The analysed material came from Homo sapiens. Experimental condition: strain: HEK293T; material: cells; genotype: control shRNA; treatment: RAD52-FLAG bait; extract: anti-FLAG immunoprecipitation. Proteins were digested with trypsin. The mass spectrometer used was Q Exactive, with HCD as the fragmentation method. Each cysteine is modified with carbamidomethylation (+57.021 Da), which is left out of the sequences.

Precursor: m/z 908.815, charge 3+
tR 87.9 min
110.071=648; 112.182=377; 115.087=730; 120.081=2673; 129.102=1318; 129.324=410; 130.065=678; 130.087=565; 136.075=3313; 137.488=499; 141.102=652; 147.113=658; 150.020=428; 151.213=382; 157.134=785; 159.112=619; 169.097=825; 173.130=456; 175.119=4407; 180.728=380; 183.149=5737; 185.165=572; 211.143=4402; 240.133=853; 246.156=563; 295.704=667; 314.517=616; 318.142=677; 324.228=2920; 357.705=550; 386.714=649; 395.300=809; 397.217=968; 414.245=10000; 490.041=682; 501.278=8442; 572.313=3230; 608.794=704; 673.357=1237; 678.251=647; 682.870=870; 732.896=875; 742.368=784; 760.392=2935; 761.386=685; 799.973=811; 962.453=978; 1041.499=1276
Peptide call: GEELFHSLQPLLVSVLSDSTASPAAR (0.90)
Chemical formula: C120H194N32O40
Share of listed intensity explained: 72%
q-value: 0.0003
Source protein: Interferon-related developmental regulator 2 (IFRD2, Q12894)
Protein positions: 155-180
Neutral mass: 2723.423 Da
Order taken from the database: G1-Q9, P10-L12, V13-L16, S17-D18, P23-A24
Peak assignments: immonium H (110.071), immonium F (120.081), int. PA-CO (141.102), int. PA (169.097), y1 (175.119), int. PL-CO (183.149), int. PL (211.143), int. PAA (240.133), y2 (246.156), int. PLL (324.228), y4-NH3 (397.217), y4 (414.245), y5 (501.278), y6 (572.313), y7 (673.357), b12^2+ (682.870), y8 (760.392), y10 (962.453), b9 (1041.499)